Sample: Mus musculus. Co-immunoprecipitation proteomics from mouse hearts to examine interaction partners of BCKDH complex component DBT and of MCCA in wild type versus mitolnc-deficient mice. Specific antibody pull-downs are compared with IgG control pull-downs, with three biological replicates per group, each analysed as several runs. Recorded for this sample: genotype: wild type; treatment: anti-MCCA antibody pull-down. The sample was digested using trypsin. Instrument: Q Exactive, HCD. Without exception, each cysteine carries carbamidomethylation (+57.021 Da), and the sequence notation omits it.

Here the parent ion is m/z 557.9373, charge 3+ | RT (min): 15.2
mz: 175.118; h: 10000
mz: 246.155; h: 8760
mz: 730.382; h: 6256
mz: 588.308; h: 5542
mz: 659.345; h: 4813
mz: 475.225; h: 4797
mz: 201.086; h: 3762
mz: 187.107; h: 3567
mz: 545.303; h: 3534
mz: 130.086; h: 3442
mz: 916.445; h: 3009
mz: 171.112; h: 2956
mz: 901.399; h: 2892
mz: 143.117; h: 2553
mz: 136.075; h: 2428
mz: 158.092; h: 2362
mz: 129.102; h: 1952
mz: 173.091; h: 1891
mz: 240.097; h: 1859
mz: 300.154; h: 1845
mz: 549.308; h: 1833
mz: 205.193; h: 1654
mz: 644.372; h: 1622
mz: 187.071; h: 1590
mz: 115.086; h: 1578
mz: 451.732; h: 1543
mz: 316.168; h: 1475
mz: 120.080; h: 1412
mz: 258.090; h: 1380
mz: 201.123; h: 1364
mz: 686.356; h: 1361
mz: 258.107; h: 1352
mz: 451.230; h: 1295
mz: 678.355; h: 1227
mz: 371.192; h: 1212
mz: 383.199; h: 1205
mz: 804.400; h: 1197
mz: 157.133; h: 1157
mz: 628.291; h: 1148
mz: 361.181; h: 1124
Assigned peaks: 175.118 = y1 +R, 246.155 = y2 +A, 361.181 = y3 +D, 475.225 = y4 +N, 588.308 = y5 +L, 659.345 = y6 +A, 730.382 = y7 +A, 916.445 = y9 +GE, 171.112 = b2 +VA, 300.154 = b3 +E, 371.192 = b4 +A, 628.291 = b6 +EQ, 158.092 = y1-NH3, 143.117 = a2, 173.091 = int. AE-CO, 187.071 = int. GE, 201.086 = int. AE, 240.097 = int. EQ-H2O, 258.107 = int. EQ
Best candidate: VAEAEQQGEAALNDAR [confident, 99%]
Molecular formula: C67H110N22O28
Theoretical neutral mass: 1670.7860 Da
Mass error: +2.4 ppm
Matched intensity: 63%
Neutral mass: 1670.790 Da
Cleavage: one end was not made by the enzyme
Order taken from the database: V1-A2, E5-Q6, G8-E9